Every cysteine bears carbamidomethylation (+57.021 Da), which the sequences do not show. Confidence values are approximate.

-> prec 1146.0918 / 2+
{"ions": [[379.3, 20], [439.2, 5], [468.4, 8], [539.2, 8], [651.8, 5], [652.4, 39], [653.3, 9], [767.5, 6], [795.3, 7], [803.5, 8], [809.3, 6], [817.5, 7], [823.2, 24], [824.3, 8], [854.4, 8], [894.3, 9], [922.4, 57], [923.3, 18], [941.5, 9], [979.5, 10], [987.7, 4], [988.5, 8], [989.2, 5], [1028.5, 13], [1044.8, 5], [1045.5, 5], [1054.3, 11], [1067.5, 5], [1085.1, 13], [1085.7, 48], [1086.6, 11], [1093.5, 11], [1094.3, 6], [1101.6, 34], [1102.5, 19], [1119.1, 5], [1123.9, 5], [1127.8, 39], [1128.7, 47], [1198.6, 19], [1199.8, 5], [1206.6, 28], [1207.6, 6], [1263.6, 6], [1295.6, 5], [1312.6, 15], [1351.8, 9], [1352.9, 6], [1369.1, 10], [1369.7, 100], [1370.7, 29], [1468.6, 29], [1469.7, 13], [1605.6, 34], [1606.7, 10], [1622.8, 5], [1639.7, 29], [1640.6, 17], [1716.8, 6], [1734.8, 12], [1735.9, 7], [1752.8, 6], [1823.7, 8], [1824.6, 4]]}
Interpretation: LAMLQEHVGNLGSSSDLASTVR[Label:13C(6)]
Confidence: high, 99%
Competing matches: -
PTMs: a heavy SILAC label on R22 | Elemental formula: C89[13C]6H161N29O34S | Calculated monoisotopic mass: 2290.1683 Da | Precursor error: +0.3 ppm | Bonds covered: 16 of 21 | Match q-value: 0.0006 | Source protein: Cytoskeleton-associated protein 4 (Ckap4, Q8BMK4) | Observed mass: 2290.169 Da
Ions assigned:
468.4 y4
652.4 y6
653.3 y6 iso1
767.5 y7
795.3 a7
803.5 y16^2+
823.2 b7
824.3 b7 iso1
854.4 y8
894.3 a8
922.4 b8
923.3 b8 iso1
941.5 y9
979.5 b9
988.5 y19^2+
1028.5 y10
1054.3 y20^2+
1067.5 y11-H2O
1085.7 y11
1086.6 y11 iso1
1093.5 b10
1094.3 b10 iso1
1198.6 y12
1199.8 y12 iso1
1206.6 b11
1207.6 b11 iso1
1263.6 b12
1295.6 y13-NH3
1312.6 y13
1369.7 y14
1370.7 y14 iso1
1468.6 y15
1469.7 y15 iso1
1605.6 y16
1606.7 y16 iso1
1622.8 b16-NH3
1639.7 b16
1640.6 b16 iso1
1716.8 y17-H2O
1734.8 y17
1752.8 b17
1823.7 b18
1824.6 b18 iso1

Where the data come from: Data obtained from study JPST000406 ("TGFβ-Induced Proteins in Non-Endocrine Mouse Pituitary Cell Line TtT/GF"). Origin (species): Mus musculus. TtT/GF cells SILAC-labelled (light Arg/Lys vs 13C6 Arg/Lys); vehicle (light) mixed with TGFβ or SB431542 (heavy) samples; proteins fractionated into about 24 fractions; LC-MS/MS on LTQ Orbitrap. Sample details: strain: TtT/GF; material: cultured cells; silac mix: vehicle (light) and TGFβ (heavy); fraction: fraction 9. Cleavage enzyme: trypsin. Mass spectrometer used: LTQ Orbitrap. MS2 resolution: low (0.5 m/z tolerance).